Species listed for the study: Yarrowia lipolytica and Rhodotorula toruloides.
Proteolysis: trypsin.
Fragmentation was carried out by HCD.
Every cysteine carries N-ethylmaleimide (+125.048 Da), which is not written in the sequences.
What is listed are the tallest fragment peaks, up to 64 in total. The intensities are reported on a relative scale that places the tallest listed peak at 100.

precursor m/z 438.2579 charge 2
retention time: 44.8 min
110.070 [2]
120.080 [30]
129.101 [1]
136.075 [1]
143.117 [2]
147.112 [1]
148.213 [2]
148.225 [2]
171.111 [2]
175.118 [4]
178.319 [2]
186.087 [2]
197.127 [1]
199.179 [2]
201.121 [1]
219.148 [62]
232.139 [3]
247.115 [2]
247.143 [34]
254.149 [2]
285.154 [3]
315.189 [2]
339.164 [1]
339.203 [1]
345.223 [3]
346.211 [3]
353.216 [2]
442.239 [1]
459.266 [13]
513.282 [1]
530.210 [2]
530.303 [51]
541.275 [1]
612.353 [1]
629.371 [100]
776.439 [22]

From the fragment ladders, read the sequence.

For the precursor at m/z 438.2579 in charge state 2+, the neutral mass is 874.501 Da.

y series (read from the C-terminus; start 19.018, water plus a proton):
y1 175.118: +156.100 = R
y2 232.139: +57.021 = G
y3 345.223: +113.084 = L/I
y4 459.266: +114.043 = N
y5 530.303: +71.037 = A
y6 629.371: +99.068 = V
y7 776.439: +147.068 = F
From the last y ion to the whole peptide (MH+): 99.07 = V

b series, N-terminal residue first, counted from a proton (1.007):
b2 247.143: +246.136 = possibly F + V
b3 346.211: +99.068 = V

The matching peptide is VFVANIGR; 874.502 Da is its calculated mass. Telling L from I takes more than these masses.

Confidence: 0.99
Assigned peaks:
175.118 y1 +R
232.139 y2 +G
345.223 y3 +I
459.266 y4 +N
530.303 y5 +A
629.371 y6 +V
315.189 y6++
776.439 y7 +F
247.143 b2 +VF
346.211 b3 +V
442.239 y4-NH3
513.282 b5-H2O
219.148 a2
143.117 VA-CO internal
171.111 VA internal
186.087 AN internal
285.154 VAN internal
120.080 imm F